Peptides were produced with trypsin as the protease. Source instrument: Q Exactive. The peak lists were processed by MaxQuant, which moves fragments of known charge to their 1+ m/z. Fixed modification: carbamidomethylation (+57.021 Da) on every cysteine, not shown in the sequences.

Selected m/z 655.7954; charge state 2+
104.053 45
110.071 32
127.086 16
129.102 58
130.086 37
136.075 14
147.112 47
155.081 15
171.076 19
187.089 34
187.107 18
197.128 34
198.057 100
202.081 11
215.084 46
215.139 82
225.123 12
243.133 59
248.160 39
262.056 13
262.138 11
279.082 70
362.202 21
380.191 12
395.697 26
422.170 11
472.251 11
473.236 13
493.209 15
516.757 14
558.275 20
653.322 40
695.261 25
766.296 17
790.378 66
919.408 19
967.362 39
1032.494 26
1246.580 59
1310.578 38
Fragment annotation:
| m/z | ion |
|---|---|
| 147.112 | y_1 +K |
| 248.160 | y_2 +T |
| 362.202 | y_3 +N |
| 653.322 | y_5 +YQ |
| 790.378 | y_6 +H |
| 395.697 | y_6²⁺ |
| 516.757 | y_8²⁺ +LE |
| 279.082 | b_2 +MM[Oxidation] |
| 129.102 | y_1-H2O |
| 130.086 | y_1-NH3 |
| 472.251 | y_4-H2O |
| 473.236 | y_4-NH3 |
| 215.084 | b_2-CH4SO |
| 1310.578 | precursor |
| 380.191 | internal LEH |
| 104.053 | M immonium |
| 110.071 | H immonium |
| 136.075 | Y immonium |
Top candidate: MM[Oxidation]LEHYQNTK, probability 80%; M[Oxidation]MLEHYQNTK, probability 20%
The peaks do not settle the modification site.
Precursor neutral mass: 1309.576 Da